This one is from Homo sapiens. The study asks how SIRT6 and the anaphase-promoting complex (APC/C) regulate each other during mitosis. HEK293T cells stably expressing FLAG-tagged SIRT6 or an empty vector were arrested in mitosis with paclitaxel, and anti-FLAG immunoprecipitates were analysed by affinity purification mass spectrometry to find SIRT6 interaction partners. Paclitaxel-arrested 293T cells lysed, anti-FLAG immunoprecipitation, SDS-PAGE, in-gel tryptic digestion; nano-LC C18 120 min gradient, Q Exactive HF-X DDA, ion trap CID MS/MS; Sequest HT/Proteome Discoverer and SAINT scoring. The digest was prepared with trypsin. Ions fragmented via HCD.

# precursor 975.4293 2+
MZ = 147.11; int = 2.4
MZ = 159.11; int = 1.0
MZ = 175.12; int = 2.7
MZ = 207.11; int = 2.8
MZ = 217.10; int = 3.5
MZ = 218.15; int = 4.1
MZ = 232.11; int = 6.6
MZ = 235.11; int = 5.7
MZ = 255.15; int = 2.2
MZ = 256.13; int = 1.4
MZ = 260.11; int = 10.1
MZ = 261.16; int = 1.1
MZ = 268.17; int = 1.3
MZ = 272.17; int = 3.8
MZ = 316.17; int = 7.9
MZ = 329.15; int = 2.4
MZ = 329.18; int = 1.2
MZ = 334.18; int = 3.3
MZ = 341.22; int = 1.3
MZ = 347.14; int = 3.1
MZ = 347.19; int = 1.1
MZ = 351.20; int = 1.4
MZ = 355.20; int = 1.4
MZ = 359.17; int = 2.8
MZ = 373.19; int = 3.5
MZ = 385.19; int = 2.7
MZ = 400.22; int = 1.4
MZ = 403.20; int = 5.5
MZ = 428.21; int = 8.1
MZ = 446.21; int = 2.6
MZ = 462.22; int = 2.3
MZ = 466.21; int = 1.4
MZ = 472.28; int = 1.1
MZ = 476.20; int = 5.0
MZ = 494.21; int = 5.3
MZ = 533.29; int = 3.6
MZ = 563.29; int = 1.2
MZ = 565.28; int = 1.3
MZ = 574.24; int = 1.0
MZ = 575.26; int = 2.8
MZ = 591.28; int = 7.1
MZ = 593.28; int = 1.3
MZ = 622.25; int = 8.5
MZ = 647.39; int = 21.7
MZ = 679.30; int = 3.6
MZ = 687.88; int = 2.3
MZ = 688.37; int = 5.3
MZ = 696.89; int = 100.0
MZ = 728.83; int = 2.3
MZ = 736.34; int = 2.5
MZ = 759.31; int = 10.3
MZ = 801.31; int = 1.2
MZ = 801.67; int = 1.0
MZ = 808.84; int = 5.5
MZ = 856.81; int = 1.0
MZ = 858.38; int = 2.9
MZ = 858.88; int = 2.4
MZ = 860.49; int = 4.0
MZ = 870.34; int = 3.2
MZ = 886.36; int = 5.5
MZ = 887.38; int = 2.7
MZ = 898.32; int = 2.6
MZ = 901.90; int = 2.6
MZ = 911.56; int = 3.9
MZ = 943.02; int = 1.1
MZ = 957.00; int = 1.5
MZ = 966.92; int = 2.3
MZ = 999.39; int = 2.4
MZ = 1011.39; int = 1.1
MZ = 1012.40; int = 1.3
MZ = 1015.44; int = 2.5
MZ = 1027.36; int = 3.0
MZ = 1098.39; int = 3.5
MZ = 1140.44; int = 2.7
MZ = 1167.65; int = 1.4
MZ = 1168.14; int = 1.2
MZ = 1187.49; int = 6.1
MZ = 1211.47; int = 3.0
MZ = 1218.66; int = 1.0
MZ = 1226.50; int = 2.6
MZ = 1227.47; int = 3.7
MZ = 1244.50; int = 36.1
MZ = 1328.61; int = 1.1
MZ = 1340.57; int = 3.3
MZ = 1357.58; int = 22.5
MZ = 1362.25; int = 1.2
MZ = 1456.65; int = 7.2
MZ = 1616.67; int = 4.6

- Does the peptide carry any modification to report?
  Yes; carbamidomethylation on C4, carbamidomethylation on D8 and carbamidomethylation on C12.

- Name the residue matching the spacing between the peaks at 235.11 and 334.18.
  The difference is 99.07, which corresponds to valine (V), residue mass 99.07.

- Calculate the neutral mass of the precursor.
  The value is 1948.844 Da, the product of (m/z − 1.00728) and 2.

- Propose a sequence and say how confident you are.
  FSVC(+57.02)VLGD(+57.02)QQHC(+57.02)DEAK
Estimated probability: 0.90

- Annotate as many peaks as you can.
  y1+: 147.11
y2+: 218.15
y3+: 347.19
y4+: 462.22
y5+: 622.25
y6+: 759.31
y7+: 887.38
y8+: 1015.44
y9+: 1187.49
y10+: 1244.50
y11+: 1357.58
y11++: 679.30
y12+: 1456.65
y12++: 728.83
y13+: 1616.67
y13++: 808.84
y14++: 858.38
y15++: 901.90
b2+: 235.11
b3+: 334.18
b4+: 494.21
b5+: 593.28
b11+: 1328.61
y3-H2O+: 329.18
y7-NH3+: 870.34
y10-H2O+: 1226.50
y10-NH3+: 1227.47
y11-NH3+: 1340.57
b2-H2O+: 217.10
b3-H2O+: 316.17
b4-H2O+: 476.20
b5-H2O+: 575.26
a2+: 207.11
a4+: 466.21
a5+: 565.28
p-NH3++: 966.92
internal VC(+57.02)-CO: 232.11
internal VC(+57.02): 260.11
internal SVC(+57.02): 347.14
internal VC(+57.02)V: 359.17
internal C(+57.02)VL: 373.19
internal SVC(+57.02)V: 446.21

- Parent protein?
  Large ribosomal subunit protein uL1 (RPL10A, P62906), residues 63 to 78.

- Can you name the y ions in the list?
  y1, y2, y3, y4, y5, y6, y7, y8, y9, y10, y11, y12, y13, y14 and y15.

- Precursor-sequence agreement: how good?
  With a calculated m/z of 975.4276, the error comes to +1.7 ppm.

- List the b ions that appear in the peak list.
  b2, b3, b4, b5 and b11.